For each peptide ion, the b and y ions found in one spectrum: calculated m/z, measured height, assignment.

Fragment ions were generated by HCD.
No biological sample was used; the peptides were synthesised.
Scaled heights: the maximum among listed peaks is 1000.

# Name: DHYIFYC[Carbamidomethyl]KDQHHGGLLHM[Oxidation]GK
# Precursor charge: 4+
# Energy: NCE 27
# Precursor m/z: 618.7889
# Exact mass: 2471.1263
m/z Abundance Ion
253.093 1000 b2
351.170 143 y3
416.156 286 b3
483.253 428 y9^2
548.905 143 b12^3
599.615 143 y15^3
615.812 143 y11^2
648.638 286 y16^3
673.325 143 y12^2
676.309 286 b5
686.333 286 y17^3
740.687 857 y18^3
754.325 428 b11^2
828.440 428 y8
972.454 143 y16^2
$$$$

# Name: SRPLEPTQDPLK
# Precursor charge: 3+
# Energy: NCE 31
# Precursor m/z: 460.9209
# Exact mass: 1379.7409
m/z Abundance Ion
147.113 230 y1
227.642 10 b4^2
244.140 200 b2
260.197 60 y2
292.164 120 b5^2
340.690 10 b6^2
341.193 60 b3
357.250 650 y3
391.214 40 b7^2
399.721 270 y7^2
454.277 740 b4
472.277 90 y4
583.320 1000 b5
600.335 150 y5
680.373 10 b6
701.383 210 y6
781.420 50 b7
798.436 360 y7
909.479 20 b8
$$$$

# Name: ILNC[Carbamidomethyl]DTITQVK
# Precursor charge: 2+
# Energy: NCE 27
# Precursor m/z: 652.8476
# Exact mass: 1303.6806
m/z Abundance Ion
147.113 110 y1
227.175 420 b2
246.181 80 y2
341.218 120 b3
374.240 60 y3
475.287 260 y4
482.742 80 y8^2
501.249 40 b4
539.763 350 y9^2
588.372 100 y5
596.306 170 y10^2
616.276 20 b5
689.419 190 y6
717.324 30 b6
804.446 340 y7
830.408 20 b7
931.455 10 b8
964.477 410 y8
1078.520 1000 y9
1158.582 10 b10
1191.604 120 y10
$$$$

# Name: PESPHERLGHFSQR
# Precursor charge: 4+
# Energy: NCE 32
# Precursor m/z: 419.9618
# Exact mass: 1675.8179
m/z Abundance Ion
175.119 270 y1
227.103 210 b2
269.143 40 y4^2
274.627 30 b5^2
303.178 120 y2
314.135 90 b3
337.672 140 y5^2
366.183 40 y6^2
380.856 70 b10^3
390.210 820 y3
422.887 800 y10^3
455.237 690 y11^3
458.890 30 b12^3
473.741 30 b8^2
484.248 180 y12^3
500.775 230 y8^2
502.251 110 b9^2
527.262 70 y13^3
537.278 760 y4
565.297 670 y9^2
570.781 140 b10^2
633.826 1000 y10^2
674.337 160 y5
682.353 570 y11^2
725.869 30 y12^2
731.358 90 y6
844.442 70 y7
1003.496 50 b9
$$$$

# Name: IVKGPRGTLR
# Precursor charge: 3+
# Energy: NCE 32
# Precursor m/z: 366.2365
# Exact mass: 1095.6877
m/z Abundance Ion
175.119 200 y1
213.160 20 b2
350.217 40 y6^2
378.727 250 y7^2
442.775 1000 y8^2
446.272 70 y4
492.309 840 y9^2
809.499 20 b8
$$$$

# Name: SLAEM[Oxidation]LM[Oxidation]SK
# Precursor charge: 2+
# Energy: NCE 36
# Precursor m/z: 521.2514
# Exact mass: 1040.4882
m/z Abundance Ion
147.113 107 y1
201.123 1000 b2
234.145 267 y2
272.160 147 b3
321.153 40 y5^2
381.180 400 y3
385.675 27 y6^2
401.203 27 b4
421.193 27 y7^2
494.264 347 y4
641.300 387 y5
770.342 267 y6
841.379 640 y7
$$$$

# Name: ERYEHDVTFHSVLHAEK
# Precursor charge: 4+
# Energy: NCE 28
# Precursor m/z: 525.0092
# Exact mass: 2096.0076
m/z Abundance Ion
147.113 455 y1
344.158 545 b8^3
347.193 273 y3
358.162 727 b5^2
392.222 273 y7^2
415.675 1000 b6^2
438.867 636 b10^3
460.751 364 y8^2
465.209 364 b7^2
467.878 727 b11^3
484.251 364 y4
500.900 182 b12^3
515.733 455 b8^2
538.595 91 b13^3
578.257 545 b4
584.281 364 b14^3
584.809 182 y10^2
589.267 273 b9^2
597.336 636 y5
607.960 273 b15^3
634.343 273 y11^2
650.975 364 b16^3
657.797 273 b10^2
691.857 545 y12^2
696.404 364 y6
701.313 182 b11^2
750.847 182 b12^2
783.436 636 y7
807.389 455 b13^2
830.343 182 b6
$$$$

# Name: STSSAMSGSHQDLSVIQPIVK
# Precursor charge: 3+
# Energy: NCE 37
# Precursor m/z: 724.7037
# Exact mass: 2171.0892
m/z Abundance Ion
147.113 210 y1
189.087 440 b2
246.181 470 y2
276.119 10 b3
359.265 50 y3
434.188 20 b5
456.318 1000 y4
584.377 80 y5
688.898 60 y12^2
697.461 170 y6
732.414 20 y13^2
760.925 30 y14^2
796.529 70 y7
804.441 80 y15^2
869.961 60 y16^2
883.561 150 y8
905.480 30 y17^2
948.996 30 y18^2
992.512 30 y19^2
996.645 50 y9
1111.672 80 y10
1176.459 10 b12
1239.731 60 y11
1289.543 10 b13
1376.790 20 y12
1520.843 10 y14
$$$$

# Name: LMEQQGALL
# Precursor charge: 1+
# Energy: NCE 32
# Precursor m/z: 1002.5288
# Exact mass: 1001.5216
m/z Abundance Ion
245.132 1000 b2
245.186 190 y2
374.174 810 b3
502.233 920 b4
629.362 100 y6
630.292 860 b5
687.313 360 b6
758.350 930 b7
871.434 320 b8
$$$$

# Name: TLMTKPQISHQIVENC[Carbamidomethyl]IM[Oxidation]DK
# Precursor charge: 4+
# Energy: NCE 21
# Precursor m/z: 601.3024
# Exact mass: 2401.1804
m/z Abundance Ion
215.139 220 b2
409.175 10 y3
460.255 20 b12^3
493.278 10 b13^3
522.259 30 y4
633.337 10 b11^2
652.661 20 y16^3
682.290 10 y5
686.343 80 y17^3
689.879 20 b12^2
730.023 1000 y18^3
767.718 60 y19^3
796.333 30 y6
801.884 10 y13^2
803.935 20 b14^2
860.956 10 b15^2
914.440 40 y15^2
925.375 30 y7
1024.444 30 y8
$$$$

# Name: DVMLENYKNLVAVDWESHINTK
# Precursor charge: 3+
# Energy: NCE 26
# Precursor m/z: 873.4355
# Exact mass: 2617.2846
m/z Abundance Ion
147.113 67 y1
215.103 400 b2
248.160 133 y2
346.143 467 b3
362.203 267 y3
459.227 200 b4
475.287 200 y4
507.754 333 y8^2
554.261 200 b9^2
565.267 200 y9^2
610.803 333 b10^2
612.346 133 y5
614.801 267 y10^2
650.320 333 y11^2
660.337 200 b11^2
695.855 200 b12^2
699.378 400 y6
699.854 133 y12^2
828.421 467 y7
865.376 133 b7
877.465 133 y15^2
958.997 133 y16^2
993.471 67 b8
1014.500 467 y8
1016.018 267 y17^2
1080.540 533 y18^2
1107.514 400 b9
1129.052 200 b19^2
1129.527 1000 y9
1137.082 400 y19^2
1186.073 67 b20^2
1202.602 333 y20^2
1220.598 467 b10
1228.596 333 y10
1299.633 600 y11
1319.666 200 b11
1390.703 200 b12
1398.701 133 y12
1604.799 200 b14
$$$$

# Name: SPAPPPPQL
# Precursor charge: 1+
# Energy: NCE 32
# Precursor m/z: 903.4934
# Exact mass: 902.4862
m/z Abundance Ion
185.092 20 b2
256.129 40 b3
353.182 80 b4
357.213 120 y3
450.235 70 b5
454.266 620 y4
547.287 30 b6
551.319 610 y5
648.372 1000 y6
719.409 50 y7
772.399 10 b8
$$$$